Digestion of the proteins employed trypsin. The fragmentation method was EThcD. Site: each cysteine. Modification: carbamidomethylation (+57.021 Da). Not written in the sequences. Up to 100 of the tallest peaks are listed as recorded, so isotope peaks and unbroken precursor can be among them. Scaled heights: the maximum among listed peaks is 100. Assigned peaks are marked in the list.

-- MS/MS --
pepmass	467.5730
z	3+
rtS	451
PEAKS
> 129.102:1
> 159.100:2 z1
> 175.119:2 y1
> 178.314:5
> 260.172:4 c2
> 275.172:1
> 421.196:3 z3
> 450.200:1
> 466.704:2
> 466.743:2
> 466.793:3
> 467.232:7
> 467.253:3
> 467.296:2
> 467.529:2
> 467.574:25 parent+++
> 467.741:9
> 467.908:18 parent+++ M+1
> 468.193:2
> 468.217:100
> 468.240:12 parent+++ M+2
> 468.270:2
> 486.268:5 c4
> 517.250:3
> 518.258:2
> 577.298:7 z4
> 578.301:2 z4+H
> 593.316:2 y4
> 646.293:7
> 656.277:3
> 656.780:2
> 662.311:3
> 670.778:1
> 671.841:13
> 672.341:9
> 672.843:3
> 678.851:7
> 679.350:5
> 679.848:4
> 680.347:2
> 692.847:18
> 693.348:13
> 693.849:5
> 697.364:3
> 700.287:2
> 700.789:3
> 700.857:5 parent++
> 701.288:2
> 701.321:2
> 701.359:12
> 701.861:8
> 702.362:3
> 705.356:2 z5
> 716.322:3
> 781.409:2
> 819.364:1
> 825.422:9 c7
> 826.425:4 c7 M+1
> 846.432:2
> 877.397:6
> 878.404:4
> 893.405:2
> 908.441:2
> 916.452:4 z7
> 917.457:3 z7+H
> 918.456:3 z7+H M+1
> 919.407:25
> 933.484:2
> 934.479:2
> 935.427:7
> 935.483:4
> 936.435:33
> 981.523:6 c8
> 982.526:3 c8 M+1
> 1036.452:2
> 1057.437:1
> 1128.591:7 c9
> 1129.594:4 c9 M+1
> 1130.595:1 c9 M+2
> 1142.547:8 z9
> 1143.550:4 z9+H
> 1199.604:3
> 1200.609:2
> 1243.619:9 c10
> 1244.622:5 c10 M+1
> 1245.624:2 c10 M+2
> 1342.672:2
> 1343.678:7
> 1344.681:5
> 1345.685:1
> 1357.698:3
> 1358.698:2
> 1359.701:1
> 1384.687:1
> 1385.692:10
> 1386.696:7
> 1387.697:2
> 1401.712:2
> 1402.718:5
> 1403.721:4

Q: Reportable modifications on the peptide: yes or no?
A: No, there is none to report.

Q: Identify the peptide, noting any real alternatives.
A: KNEPNPQRFDR
Reliability: almost certain, 99%

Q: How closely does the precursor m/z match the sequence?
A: Calculated m/z: 467.5725; error: +1.1 ppm.